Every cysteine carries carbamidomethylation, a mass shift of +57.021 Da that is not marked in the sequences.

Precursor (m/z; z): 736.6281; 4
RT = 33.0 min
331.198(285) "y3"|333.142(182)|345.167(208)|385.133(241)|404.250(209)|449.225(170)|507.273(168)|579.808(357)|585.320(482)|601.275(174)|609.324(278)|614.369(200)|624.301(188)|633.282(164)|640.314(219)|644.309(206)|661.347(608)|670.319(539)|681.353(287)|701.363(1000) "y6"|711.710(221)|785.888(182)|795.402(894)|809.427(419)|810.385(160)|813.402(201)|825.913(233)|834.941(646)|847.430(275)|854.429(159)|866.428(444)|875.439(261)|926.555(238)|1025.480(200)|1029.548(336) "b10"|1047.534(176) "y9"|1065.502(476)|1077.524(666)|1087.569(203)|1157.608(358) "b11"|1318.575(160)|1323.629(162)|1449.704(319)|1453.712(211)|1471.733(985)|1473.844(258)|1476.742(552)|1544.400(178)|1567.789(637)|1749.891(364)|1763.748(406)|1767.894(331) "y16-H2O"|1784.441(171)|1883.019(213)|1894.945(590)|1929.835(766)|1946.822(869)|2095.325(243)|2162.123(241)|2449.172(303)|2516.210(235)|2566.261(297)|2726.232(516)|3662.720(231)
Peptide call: SVLRPSQFGGQPCTAPLVAFQPCIPSK with an M+1 precursor
Confidence: uncertain

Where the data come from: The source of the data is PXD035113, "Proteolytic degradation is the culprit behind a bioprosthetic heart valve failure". The biological source of the sample is Homo sapiens. Proteins were subjected to digestion with trypsin. Instrument = maXis.